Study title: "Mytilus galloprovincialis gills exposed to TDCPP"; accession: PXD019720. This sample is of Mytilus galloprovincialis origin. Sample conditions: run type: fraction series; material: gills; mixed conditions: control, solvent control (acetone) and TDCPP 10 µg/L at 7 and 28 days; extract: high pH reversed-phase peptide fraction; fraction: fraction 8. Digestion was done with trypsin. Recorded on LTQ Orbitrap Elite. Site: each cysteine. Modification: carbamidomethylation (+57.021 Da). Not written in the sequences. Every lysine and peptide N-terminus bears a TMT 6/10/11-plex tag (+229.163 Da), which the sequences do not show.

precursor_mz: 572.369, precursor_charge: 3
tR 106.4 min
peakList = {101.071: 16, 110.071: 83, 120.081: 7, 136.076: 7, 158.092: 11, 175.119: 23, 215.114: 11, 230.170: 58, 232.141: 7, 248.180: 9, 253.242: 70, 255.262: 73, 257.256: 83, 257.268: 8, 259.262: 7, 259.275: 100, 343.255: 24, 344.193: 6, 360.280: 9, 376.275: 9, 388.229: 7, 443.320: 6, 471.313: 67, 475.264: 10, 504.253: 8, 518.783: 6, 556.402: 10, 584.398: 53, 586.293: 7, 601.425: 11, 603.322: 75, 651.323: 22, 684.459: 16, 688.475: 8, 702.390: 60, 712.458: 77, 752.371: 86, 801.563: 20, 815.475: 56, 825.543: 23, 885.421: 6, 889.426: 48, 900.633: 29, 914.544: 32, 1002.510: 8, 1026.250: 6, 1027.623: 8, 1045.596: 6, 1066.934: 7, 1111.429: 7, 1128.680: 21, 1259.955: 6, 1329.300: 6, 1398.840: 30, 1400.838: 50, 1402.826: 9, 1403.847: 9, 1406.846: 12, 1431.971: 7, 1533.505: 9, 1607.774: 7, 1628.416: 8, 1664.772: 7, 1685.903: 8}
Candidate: KTLVLVGASGVGR 0.99
Mods: only the fixed ones
Formula: C71[13C]8H141N19[15N]2O20
Calculated monoisotopic mass: 1714.0871 Da
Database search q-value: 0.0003
Order taken from the database: G7-A8, G10-V11
Assignments: 158.092: y1-NH3+, 175.119: y1+, 215.114: y2-NH3+, 230.170: whole tag, 232.141: y2+, 388.229: y4+, 475.264: y5+, 586.293: y7-NH3+, 603.322: y7+, 688.475: b2+, 702.390: y8+, 801.563: b3+, 815.475: y9+, 900.633: b4+, 914.544: y10+, 1027.623: y11+, 1128.680: y12+
Probably co-isolated: LQLQIHTFNQSR (3+), giving 471.313: b2+, 504.253: y4+, 584.398: b3+, 651.323: y5+, 712.458: b4+, 752.371: y6+, 825.543: b5+, 889.426: y7+, 1002.510: y8+